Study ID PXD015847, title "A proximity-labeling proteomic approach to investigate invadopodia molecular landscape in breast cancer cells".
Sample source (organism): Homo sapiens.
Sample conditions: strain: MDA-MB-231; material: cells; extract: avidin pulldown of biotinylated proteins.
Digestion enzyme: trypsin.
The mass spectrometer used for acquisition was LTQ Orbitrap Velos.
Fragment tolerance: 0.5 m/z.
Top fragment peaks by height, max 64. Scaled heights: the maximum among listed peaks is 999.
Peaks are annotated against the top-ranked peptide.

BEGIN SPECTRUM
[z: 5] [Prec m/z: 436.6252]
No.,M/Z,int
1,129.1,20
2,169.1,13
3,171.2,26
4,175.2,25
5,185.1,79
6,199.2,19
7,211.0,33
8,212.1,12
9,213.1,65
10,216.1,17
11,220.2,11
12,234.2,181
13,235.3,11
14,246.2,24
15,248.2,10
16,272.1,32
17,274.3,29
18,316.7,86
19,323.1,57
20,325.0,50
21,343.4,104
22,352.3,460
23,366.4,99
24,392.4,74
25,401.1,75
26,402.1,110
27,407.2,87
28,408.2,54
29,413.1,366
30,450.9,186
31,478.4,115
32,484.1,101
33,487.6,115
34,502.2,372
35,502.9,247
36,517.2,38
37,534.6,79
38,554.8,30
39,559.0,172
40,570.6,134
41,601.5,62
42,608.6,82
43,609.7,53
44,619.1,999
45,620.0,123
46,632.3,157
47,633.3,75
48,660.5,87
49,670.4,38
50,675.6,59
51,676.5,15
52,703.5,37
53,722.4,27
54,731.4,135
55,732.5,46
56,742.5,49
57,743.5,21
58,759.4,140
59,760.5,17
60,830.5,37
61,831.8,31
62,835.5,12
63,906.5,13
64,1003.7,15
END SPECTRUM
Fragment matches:
- y2 +SK, 234.2
- y3++ +D, 175.2
- y8++, 478.4
- y10++ +AL, 570.6
- y11++ +P, 619.1
- y11+++, 413.1
- y12++ +L, 675.6
- y12+++, 450.9
- b3 +C(+57.02)LK, 402.1
- b5 +DD, 632.3
- b5++, 316.7
- b6 +V, 731.4
- b6++, 366.4
- b7 +V, 830.5
- a2, 246.2
- b5 iso1, 633.3
- b6 iso1, 732.5
Suggested sequence: C(+57.02)LKDDVVLPALHFHQGDSK
Assignment confidence: almost certain
Other candidates: none close
Molecular formula: C96H151N27O29S; Monoisotopic mass: 2178.0892 Da; Error: +0.2 ppm; Backbone bonds with an ion: 9 of 18; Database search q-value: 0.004; Precursor neutral mass: 2178.090 Da